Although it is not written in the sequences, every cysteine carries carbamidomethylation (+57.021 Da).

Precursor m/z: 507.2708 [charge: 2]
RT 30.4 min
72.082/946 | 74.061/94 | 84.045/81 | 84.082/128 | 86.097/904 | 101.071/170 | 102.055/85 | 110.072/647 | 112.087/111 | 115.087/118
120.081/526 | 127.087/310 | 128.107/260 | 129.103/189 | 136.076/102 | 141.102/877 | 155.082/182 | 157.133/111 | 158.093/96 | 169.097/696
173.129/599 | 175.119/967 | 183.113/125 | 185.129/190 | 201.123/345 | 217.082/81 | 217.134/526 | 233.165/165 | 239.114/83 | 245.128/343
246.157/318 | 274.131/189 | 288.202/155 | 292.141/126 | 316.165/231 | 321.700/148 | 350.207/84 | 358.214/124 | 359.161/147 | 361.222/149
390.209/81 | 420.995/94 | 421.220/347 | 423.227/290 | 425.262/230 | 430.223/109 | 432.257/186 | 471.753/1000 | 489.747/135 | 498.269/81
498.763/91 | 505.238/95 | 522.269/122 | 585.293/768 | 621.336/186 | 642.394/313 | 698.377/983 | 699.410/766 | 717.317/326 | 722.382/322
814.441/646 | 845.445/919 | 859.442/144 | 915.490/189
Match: APFLCHLR
Conf.: secure
Calculated monoisotopic mass: 1012.5277 Da; Matched intensity: 52%; Source protein: Band 7 domain-containing protein (FRAAL0512, Q0RTB4); Species: Frankia alni; Order not fixed by the main ion series: none
Annotated peaks:
ion	m/z
y7 2+	471.75
y5	698.38
y1	175.12
y6	845.45
Imm-L/I	86.10
a2	141.10
y4	585.29
b2	169.10
Imm-H	110.07
Imm-F	120.08
internal PF-CO	217.13
internal PF	245.13
y6 2+	423.23
b3	316.17
y3	425.26
y2	288.20
internal PFL	358.21
Imm-R-NH3	112.09
y1-NH3	158.09
precursor-NH3 2+	498.76
precursor-H2O 2+	498.27
Likely also present: VTDGPLASVR (2+, m/z 507.78): b2 201.12, y3 361.22, y4 432.26, y6 642.39, y7 699.41, y8 814.44, y9 915.49

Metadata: This one is from Frankia alni ACN14a. Proteins briefly run into SDS-PAGE, excised as a single band, trypsin-digested; peptides analysed by nanoLC-MS/MS on a Q Exactive HF. The sample: strain: ACN14a. Proteins were proteolysed with trypsin.